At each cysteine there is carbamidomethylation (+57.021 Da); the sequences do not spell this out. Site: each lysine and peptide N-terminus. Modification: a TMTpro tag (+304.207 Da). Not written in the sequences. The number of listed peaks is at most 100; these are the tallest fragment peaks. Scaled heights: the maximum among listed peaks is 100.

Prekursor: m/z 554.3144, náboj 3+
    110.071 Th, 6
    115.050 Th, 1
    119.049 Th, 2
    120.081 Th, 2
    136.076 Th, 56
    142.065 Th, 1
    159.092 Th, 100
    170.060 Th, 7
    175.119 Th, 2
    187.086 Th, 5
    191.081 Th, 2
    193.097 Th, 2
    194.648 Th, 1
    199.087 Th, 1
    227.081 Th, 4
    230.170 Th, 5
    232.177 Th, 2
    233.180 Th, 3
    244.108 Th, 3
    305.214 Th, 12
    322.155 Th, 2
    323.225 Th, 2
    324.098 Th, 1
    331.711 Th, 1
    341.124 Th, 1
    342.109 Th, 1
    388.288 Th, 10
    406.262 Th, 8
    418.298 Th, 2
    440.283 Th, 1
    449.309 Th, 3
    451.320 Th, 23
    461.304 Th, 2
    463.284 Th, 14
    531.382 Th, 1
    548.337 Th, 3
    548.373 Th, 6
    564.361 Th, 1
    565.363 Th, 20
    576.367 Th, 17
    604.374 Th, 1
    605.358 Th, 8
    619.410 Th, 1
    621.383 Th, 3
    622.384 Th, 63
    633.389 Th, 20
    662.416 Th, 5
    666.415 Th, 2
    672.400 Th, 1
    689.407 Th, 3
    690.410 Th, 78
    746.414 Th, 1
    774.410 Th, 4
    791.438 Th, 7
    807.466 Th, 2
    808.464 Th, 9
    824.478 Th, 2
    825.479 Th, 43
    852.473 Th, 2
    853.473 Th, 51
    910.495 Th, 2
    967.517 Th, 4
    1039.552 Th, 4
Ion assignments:
* 451.320 = y1
* 565.363 = y2
* 622.384 = y3
* 808.464 = y4
* 406.262 = b1
* 463.284 = b2
* 576.367 = b3
* 633.389 = b4
* 690.410 = b5
* 853.473 = b6
* 1039.552 = b7
* 548.337 = y2-NH3
* 604.374 = y3-H2O
* 605.358 = y3-NH3
* 791.438 = y4-NH3
* 672.400 = b5-H2O
* 548.373 = a3
* 662.416 = a5
* 825.479 = a6
* 115.050 = int. GG
* 244.108 = int. WG
* 136.076 = imm(Y)
* 159.092 = imm(W)
* 305.214 = whole tag
Top candidate: TGLGGYWGNK
Conf.: 99%
PTMs: only the fixed ones
Molecular formula: C64[13C]14H119N15[15N]4O20
Intensity explained: 85%
Cleavages seen: 9 of 9
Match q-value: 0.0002
From protein: Phosphatidylinositol 4,5-bisphosphate 5-phosphatase A (Inpp5j, Q9JMC1)
Taxon: Rattus norvegicus

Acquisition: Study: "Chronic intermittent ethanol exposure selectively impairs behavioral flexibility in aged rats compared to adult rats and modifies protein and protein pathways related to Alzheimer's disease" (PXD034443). Taxon: Rattus norvegicus. Recorded for this sample: material: hippocampus; time: aged (70 weeks old at start); tmt mix: ethanol gavage and water gavage rats; fraction: 16. Protein cleavage by trypsin. For these measurements the instrument was Q Exactive HF.